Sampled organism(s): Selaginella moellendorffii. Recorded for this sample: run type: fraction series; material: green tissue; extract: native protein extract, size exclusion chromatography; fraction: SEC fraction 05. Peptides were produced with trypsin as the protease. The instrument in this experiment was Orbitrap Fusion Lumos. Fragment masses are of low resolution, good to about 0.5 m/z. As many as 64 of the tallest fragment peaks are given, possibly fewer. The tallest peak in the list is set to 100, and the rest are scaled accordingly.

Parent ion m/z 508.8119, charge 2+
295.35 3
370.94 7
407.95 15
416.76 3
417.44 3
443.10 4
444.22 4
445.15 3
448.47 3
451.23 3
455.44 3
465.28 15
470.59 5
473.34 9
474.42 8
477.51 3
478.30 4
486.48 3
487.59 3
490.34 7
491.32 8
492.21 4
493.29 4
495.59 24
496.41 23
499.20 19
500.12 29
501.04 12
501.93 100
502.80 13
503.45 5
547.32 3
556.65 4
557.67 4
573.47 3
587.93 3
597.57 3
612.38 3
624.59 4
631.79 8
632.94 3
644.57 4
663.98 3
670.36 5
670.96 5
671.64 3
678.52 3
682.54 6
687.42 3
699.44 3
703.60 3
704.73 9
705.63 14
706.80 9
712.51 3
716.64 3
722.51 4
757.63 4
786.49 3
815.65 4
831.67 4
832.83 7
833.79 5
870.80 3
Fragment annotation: 444.22 -> y4, 465.28 -> y8 2+, 687.42 -> y6-NH3, 500.12 -> prec-H2O 2+
Ranked matches:
* SPQFIALLK [confident]
Chemical formula: C49H81N11O12 | Calculated mass: 1015.6066 Da | Matched intensity: 10% | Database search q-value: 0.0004 | Precursor neutral mass: 1015.609 Da | Residues whose order the peaks leave open: P2-I5, A6-K9